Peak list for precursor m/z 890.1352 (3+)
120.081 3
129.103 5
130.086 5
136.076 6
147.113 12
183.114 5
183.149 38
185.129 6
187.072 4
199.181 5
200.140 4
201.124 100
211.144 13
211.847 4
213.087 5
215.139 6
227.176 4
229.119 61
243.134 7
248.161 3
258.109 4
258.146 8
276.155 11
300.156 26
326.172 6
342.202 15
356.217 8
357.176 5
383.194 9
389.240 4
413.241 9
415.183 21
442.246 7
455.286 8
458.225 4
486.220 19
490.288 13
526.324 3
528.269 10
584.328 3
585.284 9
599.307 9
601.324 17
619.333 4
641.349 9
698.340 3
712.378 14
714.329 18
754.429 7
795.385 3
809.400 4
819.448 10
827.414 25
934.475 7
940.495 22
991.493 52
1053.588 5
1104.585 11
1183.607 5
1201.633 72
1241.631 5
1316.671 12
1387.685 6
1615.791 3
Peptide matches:
- DIADAVELLIDLADPIGDSLETIEK (confident)
Modified residues: none; Molecular formula: C117H194N26O44; Calculated mass: 2667.3742 Da; Precursor mass error: +3.6 ppm; Intensity explained: 88%; Backbone bonds with an ion: 21 of 24; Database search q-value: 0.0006; Protein: Gamma-glutamyl phosphate reductase (proA, P39821); Organism: Bacillus subtilis; Neutral mass: 2667.384 Da
Ions assigned: y1-H2O at 129.103 | y1-NH3 at 130.086 | y1 at 147.113 | int. PI-CO at 183.149 | int. IA at 185.129 | int. AD at 187.072 | int. LL-CO at 199.181 | a2 at 201.124 | int. PI at 211.144 | int. DP at 213.087 | int. TI at 215.139 | int. LL at 227.176 | b2 at 229.119 | int. EL at 243.134 | int. ADA at 258.109 | y2-H2O at 258.146 | y2 at 276.155 | b3 at 300.156 | int. DPI at 326.172 | int. VEL at 342.202 | int. ELL at 356.217 | int. ADAV at 357.176 | int. DPIG at 383.194 | y3 at 389.240 | int. AVEL at 413.241 | b4 at 415.183 | int. VELL at 455.286 | a5 at 458.225 | b5 at 486.220 | y4 at 490.288 | b6 at 585.284 | y11 2+ at 601.324 | y5 at 619.333 | b7 at 714.329 | b8-H2O at 809.400 | y7 at 819.448 | b8 at 827.414 | y8 at 934.475 | b9 at 940.495 | y9 at 991.493 | b10 at 1053.588 | y10 at 1104.585 | y11-H2O at 1183.607 | y11 at 1201.633 | y12 at 1316.671 | y13 at 1387.685 | y15 at 1615.791

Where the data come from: Sample organism: Bacillus subtilis subsp. subtilis str. 168. The study maps protein–protein interactions in Bacillus subtilis by combining in-cell crosslinking MS, co-fractionation MS and AlphaFold-Multimer structure prediction. In this co-fractionation dataset, lysates of cells crosslinked in vivo with DSSO and of untreated cells (three replicates each) were separated by size exclusion chromatography and fractions analysed by label-free LC-MS/MS to compare co-elution profiles. Experimental condition: strain: 168. The digesting enzyme was trypsin. MS/MS acquired on Q Exactive.